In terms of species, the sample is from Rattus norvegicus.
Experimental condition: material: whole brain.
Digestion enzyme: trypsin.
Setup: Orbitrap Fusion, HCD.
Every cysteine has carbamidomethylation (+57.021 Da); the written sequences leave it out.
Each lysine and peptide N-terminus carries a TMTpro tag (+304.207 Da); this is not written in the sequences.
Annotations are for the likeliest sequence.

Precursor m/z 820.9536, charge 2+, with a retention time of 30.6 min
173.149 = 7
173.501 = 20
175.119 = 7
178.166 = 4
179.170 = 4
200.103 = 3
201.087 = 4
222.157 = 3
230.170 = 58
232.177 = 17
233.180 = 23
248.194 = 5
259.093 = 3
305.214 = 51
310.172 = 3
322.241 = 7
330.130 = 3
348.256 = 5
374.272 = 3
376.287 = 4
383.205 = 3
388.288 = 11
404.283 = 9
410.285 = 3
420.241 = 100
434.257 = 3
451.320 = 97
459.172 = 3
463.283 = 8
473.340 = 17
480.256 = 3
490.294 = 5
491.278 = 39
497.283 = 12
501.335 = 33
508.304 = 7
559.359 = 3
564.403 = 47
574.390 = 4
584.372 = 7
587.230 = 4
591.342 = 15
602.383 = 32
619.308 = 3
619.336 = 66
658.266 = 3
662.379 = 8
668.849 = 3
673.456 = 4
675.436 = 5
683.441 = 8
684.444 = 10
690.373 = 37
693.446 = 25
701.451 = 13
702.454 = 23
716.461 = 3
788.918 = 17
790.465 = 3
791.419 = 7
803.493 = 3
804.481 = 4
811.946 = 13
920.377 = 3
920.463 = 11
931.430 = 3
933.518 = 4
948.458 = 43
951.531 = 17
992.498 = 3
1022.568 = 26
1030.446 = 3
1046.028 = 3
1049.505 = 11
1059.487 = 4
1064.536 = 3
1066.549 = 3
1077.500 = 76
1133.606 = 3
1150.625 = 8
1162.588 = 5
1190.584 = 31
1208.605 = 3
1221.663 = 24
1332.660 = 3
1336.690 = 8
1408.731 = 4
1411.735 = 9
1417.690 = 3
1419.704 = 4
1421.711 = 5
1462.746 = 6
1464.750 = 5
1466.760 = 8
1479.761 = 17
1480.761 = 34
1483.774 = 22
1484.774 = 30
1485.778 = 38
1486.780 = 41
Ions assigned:
mz,ion
451.320,y(1)
564.403,y(2)
693.446,y(3)
951.531,y(5)
1022.568,y(6)
1150.625,y(7)
1221.663,y(8)
420.241,b(1)
491.278,b(2)
619.336,b(3)
690.373,b(4)
948.458,b(6)
1077.500,b(7)
1190.584,b(8)
675.436,y(3)-H2O
804.481,y(4)-H2O
933.518,y(5)-H2O
1133.606,y(7)-NH3
931.430,b(6)-NH3
1059.487,b(7)-H2O
463.283,a(2)
591.342,a(3)
662.379,a(4)
920.463,a(6)
1049.505,a(7)
1162.588,a(8)
811.946,prec-H2O(2+)
200.103,int AQ
201.087,int AE
259.093,int EE
330.130,int AEE
459.172,int AEEE
305.214,intact tag
Peptide: DAQAEEEIK, 0.99
Modifications: only the fixed ones; Calculated monoisotopic mass: 1639.8914 Da; Mass error: +0.8 ppm; Share of listed intensity explained: 54%; Bond coverage: 7 of 8; Observed mass: 1639.893 Da; Order not shown by the fragments: none